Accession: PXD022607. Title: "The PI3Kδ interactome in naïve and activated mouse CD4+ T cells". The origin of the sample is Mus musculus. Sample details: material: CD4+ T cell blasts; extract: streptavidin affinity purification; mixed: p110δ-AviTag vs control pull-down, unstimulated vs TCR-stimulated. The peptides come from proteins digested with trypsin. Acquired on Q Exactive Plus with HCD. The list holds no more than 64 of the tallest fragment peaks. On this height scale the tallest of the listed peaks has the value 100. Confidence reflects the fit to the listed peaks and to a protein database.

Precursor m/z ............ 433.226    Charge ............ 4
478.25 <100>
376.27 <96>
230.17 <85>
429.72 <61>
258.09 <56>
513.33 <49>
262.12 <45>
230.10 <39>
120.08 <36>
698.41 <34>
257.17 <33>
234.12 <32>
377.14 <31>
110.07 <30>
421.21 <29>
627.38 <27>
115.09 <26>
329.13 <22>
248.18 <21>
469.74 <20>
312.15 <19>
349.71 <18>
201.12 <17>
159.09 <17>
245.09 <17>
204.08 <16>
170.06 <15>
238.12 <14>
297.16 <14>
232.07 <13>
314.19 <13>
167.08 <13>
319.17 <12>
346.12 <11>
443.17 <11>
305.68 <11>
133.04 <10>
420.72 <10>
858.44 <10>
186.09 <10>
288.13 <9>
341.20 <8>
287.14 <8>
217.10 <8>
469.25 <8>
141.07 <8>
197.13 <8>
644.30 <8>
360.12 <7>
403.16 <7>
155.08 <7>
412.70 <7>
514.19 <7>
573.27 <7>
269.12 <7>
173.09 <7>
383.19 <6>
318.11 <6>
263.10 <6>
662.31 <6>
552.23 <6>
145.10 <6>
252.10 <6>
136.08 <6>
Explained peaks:
ion	m/z
y1 +K[TMT6plex]	376.27
y2 +H	513.33
y2(2+)	257.17
y3 +N	627.38
y3(2+)	314.19
y4 +A	698.41
y4(2+)	349.71
y5 +C[Carbamidomethyl]	858.44
y5(2+)	429.72
y6(2+) +P	478.25
y6(3+)	319.17
b2 +NF	262.12
b3 +D	377.14
b6 +LTA	662.31
y3-NH3(2+)	305.68
y4-NH3(2+)	341.20
y5-NH3(2+)	421.21
y6-NH3(2+)	469.74
b2-NH3	245.09
b3-NH3	360.12
b5-H2O	573.27
b6-H2O	644.30
a2	234.12
TA-CO internal	145.10
TA-H2O internal	155.08
TA internal	173.09
AN internal	186.09
C[Carbamidomethyl]A-CO internal	204.08
PC[Carbamidomethyl]-CO internal	230.10
C[Carbamidomethyl]A internal	232.07
PC[Carbamidomethyl] internal	258.09
FD internal	263.10
PC[Carbamidomethyl]A internal	329.13
C[Carbamidomethyl]AN internal	346.12
PC[Carbamidomethyl]AN internal	443.17
imm H	110.07
imm F	120.08
imm C(cam)	133.04
whole tag	230.17
Rank 1: NFDLTAIPC[Carbamidomethyl]ANHK[TMT6plex]
Match probability: 99%
Calculated monoisotopic mass: 1728.8820 Da | Share of listed intensity explained: 79% | Source protein: Acetyl-CoA carboxylase 1 (Acaca, Q5SWU9) | Organism: Mus musculus | Precursor neutral mass: 1728.875 Da | Residues whose order the peaks leave open: N1-F2, L4-A6